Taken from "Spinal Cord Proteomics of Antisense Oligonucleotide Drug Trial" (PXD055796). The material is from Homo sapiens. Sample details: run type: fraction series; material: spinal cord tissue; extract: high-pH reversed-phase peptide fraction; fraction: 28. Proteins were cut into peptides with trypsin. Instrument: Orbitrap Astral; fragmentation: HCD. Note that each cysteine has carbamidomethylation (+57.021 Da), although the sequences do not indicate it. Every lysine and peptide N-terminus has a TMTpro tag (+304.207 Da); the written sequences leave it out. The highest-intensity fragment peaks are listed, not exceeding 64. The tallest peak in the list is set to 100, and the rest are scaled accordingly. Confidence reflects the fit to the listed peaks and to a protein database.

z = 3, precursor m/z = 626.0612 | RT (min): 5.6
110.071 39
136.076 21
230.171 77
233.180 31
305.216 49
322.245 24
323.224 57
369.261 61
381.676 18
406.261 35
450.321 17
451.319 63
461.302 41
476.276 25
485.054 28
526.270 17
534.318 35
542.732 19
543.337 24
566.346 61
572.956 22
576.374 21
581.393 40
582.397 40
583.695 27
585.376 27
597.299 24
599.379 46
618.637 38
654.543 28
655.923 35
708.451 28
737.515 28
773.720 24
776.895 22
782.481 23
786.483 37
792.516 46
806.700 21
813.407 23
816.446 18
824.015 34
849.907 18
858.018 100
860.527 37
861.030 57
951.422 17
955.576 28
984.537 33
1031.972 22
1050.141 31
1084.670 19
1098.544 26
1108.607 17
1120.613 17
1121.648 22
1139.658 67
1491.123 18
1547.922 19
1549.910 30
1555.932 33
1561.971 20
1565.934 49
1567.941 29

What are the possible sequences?
KPSYLIDK
Conf.: very strong
Also possible: nothing close

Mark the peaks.
136.08,Imm-Y
305.22,intact tag
369.26,b1²⁺
451.32,y1
461.30,b3²⁺
534.32,b4-NH3²⁺
566.35,y2
599.38,b5²⁺
655.92,b6²⁺
737.52,b1
792.52,y4
955.58,y5
1084.67,b4
1121.65,y7-H2O
1139.66,y7

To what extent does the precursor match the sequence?
The m/z calculates to 626.0623, so the error is -1.8 ppm.

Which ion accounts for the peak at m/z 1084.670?
That peak, m/z 1084.670, is b4: the first 4 residues (KPSY), charge 1+.